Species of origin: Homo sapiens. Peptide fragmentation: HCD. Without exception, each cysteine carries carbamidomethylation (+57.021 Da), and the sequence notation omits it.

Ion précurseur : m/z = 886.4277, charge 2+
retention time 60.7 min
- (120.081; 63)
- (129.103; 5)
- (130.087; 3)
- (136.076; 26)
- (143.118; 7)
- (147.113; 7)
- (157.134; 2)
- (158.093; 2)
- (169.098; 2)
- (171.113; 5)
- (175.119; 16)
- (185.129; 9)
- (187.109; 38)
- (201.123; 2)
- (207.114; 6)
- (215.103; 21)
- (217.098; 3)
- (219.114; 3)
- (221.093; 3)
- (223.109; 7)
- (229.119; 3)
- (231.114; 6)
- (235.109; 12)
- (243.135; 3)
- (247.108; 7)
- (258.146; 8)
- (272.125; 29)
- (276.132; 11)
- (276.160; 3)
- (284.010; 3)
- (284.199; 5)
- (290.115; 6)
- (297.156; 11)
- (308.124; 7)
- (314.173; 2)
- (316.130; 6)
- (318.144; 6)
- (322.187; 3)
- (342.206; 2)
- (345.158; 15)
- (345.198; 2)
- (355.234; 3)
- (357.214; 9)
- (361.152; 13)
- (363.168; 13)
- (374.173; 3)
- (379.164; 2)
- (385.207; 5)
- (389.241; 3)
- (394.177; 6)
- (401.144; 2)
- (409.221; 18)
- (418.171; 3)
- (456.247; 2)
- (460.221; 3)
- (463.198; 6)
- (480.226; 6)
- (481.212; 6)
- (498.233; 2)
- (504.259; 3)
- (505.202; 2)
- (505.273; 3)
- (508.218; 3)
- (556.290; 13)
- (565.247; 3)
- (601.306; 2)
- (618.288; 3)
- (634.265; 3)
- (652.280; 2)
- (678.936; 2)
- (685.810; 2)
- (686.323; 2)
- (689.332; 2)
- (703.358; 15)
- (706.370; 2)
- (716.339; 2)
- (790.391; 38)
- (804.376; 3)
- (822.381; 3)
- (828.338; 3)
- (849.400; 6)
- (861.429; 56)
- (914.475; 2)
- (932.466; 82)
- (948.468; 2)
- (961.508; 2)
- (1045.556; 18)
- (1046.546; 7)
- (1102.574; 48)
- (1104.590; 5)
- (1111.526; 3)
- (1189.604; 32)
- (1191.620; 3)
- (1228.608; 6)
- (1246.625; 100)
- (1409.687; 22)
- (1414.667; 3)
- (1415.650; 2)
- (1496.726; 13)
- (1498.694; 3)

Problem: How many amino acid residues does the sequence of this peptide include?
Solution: Number of residues: 17.

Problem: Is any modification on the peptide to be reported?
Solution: No reportable modification.

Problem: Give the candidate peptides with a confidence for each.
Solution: {"GAFSYGSGLAASFFSFR": "99%"}

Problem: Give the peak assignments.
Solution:
immonium F 120.081
immonium Y 136.076
internal-GL-CO 143.118
internal-LA-CO 157.134
y1-NH3 158.093
internal-GL 171.113
y1 175.119
internal-LA 185.129
internal-FS-CO 207.114
internal-FS-H2O 217.098
internal-AF 219.114
internal-YG 221.093
internal-FS 235.109
internal-SGL 258.146
b3 276.132
internal-SYG-H2O 290.115
internal-SYG 308.124
y2 322.187
b4-H2O 345.158
b4 363.168
y3 409.221
b5-H2O 508.218
y4 556.290
b6-H2O 565.247
b7-H2O 652.280
y5 703.358
y6 790.391
y16-NH3++ 849.400
y7 861.429
y8 932.466
y9 1045.556
y10 1102.574
y11 1189.604
y12-H2O 1228.608
y12 1246.625
y13 1409.687
y14 1496.726

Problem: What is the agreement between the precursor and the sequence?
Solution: theoretical_mz=886.4256; error=+2.4 ppm.

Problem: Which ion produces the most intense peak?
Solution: Identity of m/z 1246.625: y12 - the last 12 residues (GSGLAASFFSFR), charge 1+.